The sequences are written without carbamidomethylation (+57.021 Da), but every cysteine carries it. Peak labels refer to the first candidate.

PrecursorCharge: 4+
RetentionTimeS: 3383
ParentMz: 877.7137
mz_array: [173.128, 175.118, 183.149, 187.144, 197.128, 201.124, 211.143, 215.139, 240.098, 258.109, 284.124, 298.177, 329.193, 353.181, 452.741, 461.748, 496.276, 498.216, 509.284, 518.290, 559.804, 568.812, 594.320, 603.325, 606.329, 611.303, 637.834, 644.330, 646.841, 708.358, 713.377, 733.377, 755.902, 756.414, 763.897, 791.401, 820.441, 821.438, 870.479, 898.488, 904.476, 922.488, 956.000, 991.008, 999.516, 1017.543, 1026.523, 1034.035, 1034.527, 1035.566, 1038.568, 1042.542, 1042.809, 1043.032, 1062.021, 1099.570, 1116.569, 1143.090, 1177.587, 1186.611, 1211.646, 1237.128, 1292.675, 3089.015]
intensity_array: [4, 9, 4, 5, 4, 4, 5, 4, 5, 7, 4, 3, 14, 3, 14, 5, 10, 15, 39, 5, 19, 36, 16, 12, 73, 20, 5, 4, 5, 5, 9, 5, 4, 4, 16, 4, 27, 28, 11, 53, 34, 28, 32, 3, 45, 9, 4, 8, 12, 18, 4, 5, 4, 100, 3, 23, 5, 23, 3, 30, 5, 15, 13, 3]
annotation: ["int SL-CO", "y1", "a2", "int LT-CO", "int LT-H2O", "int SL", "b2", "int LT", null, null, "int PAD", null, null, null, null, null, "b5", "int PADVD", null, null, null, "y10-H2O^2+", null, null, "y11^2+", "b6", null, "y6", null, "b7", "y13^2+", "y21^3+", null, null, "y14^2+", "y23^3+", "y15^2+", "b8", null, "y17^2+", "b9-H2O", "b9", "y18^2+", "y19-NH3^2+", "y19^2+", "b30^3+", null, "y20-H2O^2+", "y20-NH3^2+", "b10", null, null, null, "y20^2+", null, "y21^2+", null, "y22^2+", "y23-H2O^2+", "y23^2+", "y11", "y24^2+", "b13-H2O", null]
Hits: {"IPADVDPLTITSSLSSDGVLTVN[Deamidated]GPRKQ[Deamidated]VSGPER": "50%", "PIADVDPLTITSSLSSDGVLTVN[Deamidated]GPRKQ[Deamidated]VSGPER": "45%"}

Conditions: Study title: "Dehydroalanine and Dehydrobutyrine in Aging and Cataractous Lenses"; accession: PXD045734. Source species: Homo sapiens. Lens regions homogenized and split into water-soluble, urea-soluble and urea-insoluble fractions; reduced, alkylated, trypsin-digested, STAGE-tip cleaned; nanoLC C18 90-min gradient, Q Exactive Plus, data-dependent HCD MS/MS. Proteins were digested with trypsin. Note that fragmentation was by HCD.